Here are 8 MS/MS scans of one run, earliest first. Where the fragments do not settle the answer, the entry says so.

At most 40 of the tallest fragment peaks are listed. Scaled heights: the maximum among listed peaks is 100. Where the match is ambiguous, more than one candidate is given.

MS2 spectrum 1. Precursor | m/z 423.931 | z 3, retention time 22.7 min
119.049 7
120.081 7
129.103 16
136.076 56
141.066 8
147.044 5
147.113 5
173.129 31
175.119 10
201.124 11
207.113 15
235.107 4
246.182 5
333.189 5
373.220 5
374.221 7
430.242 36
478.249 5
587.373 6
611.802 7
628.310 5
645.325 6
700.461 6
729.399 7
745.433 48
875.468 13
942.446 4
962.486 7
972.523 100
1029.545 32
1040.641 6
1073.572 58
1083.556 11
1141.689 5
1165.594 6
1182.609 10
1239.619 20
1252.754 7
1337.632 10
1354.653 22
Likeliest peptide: KTPS[+27.9949]KLEVIVK
Probability correct: 35%
Close rivals: something else - 65%
Matched peaks: 147.113 -> y1 +K | 246.182 -> y2 +V | 587.373 -> y5 +EVI | 700.461 -> y6 +L | 1040.641 -> y9 +PS[+27.9949]K | 1141.689 -> y10 +T | 129.103 -> y1-H2O

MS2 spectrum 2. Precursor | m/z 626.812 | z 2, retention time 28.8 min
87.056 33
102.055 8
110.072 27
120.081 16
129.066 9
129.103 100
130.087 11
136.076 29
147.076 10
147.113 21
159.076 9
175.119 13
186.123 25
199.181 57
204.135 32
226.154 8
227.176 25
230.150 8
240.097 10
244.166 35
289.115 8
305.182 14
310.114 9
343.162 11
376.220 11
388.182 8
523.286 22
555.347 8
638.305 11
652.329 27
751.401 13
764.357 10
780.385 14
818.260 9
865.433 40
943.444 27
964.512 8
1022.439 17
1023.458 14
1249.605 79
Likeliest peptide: unidentified

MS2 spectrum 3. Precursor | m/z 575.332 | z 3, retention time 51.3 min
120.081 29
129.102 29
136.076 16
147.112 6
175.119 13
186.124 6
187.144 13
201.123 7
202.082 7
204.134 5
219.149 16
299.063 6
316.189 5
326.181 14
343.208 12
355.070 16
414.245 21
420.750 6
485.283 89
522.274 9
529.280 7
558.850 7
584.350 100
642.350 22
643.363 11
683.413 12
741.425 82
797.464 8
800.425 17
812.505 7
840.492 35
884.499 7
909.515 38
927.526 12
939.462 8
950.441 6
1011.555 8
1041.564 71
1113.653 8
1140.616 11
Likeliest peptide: SIRD[+57.0215]IVVSNVVAAPAR
Probability correct: 70%
Close rivals: something else - 30%
Matched peaks: 175.119 -> y1 +R | 343.208 -> y3 +PA | 414.245 -> y4 +A | 485.283 -> y5 +A | 584.350 -> y6 +V | 683.413 -> y7 +V | 797.464 -> y8 +N | 884.499 -> y9 +S | 201.123 -> b2 +SI | 642.350 -> b5 +RD[+57.0215]I | 741.425 -> b6 +V | 840.492 -> b7 +V | 420.750 -> b7^2+ | 927.526 -> b8 +S | 1041.564 -> b9 +N | 326.181 -> y3-NH3 | 909.515 -> b8-H2O | 202.082 -> int. SN

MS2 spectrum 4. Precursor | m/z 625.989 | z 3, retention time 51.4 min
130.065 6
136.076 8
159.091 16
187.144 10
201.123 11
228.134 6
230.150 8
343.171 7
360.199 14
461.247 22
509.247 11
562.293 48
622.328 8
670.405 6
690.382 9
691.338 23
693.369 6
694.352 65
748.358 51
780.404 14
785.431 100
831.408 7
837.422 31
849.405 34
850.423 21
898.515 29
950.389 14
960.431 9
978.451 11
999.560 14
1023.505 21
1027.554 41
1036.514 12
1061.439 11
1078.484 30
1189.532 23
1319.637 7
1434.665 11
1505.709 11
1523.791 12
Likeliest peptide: not identified

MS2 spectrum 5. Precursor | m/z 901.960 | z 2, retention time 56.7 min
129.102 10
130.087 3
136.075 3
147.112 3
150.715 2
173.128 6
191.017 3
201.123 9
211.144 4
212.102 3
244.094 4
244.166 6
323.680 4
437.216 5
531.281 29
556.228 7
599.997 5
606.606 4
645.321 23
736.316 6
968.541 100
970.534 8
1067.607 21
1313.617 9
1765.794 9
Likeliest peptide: SLEENYVPLINPTE[+57.0215]K
Probability correct: 40%
Close rivals: something else - 60%
Matched peaks: 147.112 -> y1 +K | 531.281 -> y4 +PTE[+57.0215] | 645.321 -> y5 +N | 968.541 -> y8 +PLI | 1067.607 -> y9 +V | 201.123 -> b2 +SL | 736.316 -> b6 | 129.102 -> y1-H2O | 130.087 -> y1-NH3 | 556.228 -> b5-NH3 | 173.128 -> a2 | 211.144 -> int. PL | 212.102 -> int. NP | 244.094 -> int. EN | 136.075 -> imm(Y)

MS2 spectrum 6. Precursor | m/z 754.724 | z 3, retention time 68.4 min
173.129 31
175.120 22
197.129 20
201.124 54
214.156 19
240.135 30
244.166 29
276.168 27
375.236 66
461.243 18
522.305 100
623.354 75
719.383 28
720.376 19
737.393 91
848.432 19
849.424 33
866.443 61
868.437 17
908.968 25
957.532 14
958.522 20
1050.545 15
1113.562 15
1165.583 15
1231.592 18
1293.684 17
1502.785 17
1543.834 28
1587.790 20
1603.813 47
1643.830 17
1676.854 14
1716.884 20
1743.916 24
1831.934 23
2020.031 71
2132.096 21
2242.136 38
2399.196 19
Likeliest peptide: QISTDITQELNRQWSNLSK via the M+1 peak
Probability correct: 55%
Close rivals: TM[+15.9949]HVQYRETHIHAPIRTR - 5%; something else - 40%
Another sequence also explains some of the peaks.
Matched peaks for the leading candidate: 1502.785 -> y12 | 1603.813 -> y13 +T | 1716.884 -> y14 +I | 1831.934 -> y15 +D | 2020.031 -> y17 +ST | 848.432 -> b14-H2O^2+ | 214.156 -> a2

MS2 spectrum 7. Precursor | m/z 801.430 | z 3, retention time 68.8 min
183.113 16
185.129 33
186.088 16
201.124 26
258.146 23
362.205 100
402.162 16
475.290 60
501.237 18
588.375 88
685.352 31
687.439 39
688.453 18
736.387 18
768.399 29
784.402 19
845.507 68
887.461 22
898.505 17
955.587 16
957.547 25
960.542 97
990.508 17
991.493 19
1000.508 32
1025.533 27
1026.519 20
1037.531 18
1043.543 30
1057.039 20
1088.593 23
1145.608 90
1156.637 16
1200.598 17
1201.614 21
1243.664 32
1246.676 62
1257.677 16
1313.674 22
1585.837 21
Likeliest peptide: AIN[+0.9840]SANITSLGITGQDSAVIISQK
Probability correct: 55%
Close rivals: AINSAN[+0.9840]ITSLGITGQDSAVIISQK - 40%
The site of the modification is ambiguous.
Matched peaks for the leading candidate: 362.205 -> y3 +SQK | 475.290 -> y4 +I | 588.375 -> y5 +I | 687.439 -> y6 +V | 845.507 -> y8 +SA | 960.542 -> y9 +D | 1088.593 -> y10 +Q | 1145.608 -> y11 +G | 1246.676 -> y12 +T | 185.129 -> b2 +AI | 685.352 -> b7 | 1043.543 -> b11 | 1156.637 -> b12 +I | 1257.677 -> b13 +T | 258.146 -> y2-NH3 | 768.399 -> b8-H2O | 1025.533 -> b11-H2O | 1026.519 -> b11-NH3 | 183.113 -> int. SL-H2O | 186.088 -> int. AN | 201.124 -> int. SL | 402.162 -> int. TGQD

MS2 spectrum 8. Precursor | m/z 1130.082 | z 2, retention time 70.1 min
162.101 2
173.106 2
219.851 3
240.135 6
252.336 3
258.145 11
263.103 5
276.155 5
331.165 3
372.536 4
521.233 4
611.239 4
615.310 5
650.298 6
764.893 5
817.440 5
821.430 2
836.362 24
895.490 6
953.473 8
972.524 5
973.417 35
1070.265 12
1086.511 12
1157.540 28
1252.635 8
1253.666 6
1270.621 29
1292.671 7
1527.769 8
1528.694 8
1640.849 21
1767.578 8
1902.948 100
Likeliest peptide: QPKFDLGSLLALHGEGSTEEK via the M+3 peak
Probability correct: 99%
Modified residues: none; Elemental formula: C99H158N26O34; Share of listed intensity explained: 71%; Bond coverage: 10 of 20; Order taken from the database: Q1-K3, F4-D5, G7-L9, G14-E15, G16-E19, E20-K21
Matched peaks: 276.155 -> y2 +EK | 650.298 -> y6 | 836.362 -> y8 +GE | 973.417 -> y9 +H | 1086.511 -> y10 +L | 1157.540 -> y11 +A | 1270.621 -> y12 +L | 1527.769 -> y15 +GSL | 1640.849 -> y16 +L | 1902.948 -> y18 +FD | 258.145 -> y2-H2O | 263.103 -> int. FD

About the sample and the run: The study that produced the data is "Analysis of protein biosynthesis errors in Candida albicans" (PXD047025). Species of origin: Candida albicans. The study develops mass spectrometry and bioinformatics pipelines to detect low-level amino acid misincorporation across the Candida albicans proteome. It compares a wild-type strain with an engineered strain that misincorporates leucine at high levels at CUG codons. Each lysate was split into 8 gel fractions, and the fractions were reinjected using exclusion lists. Recorded for this sample: strain: T0; genotype: wild type; material: cells; medium: YPD; time: exponential phase (OD 1.0-1.5). Digestion protease: trypsin. Measured on Q Exactive.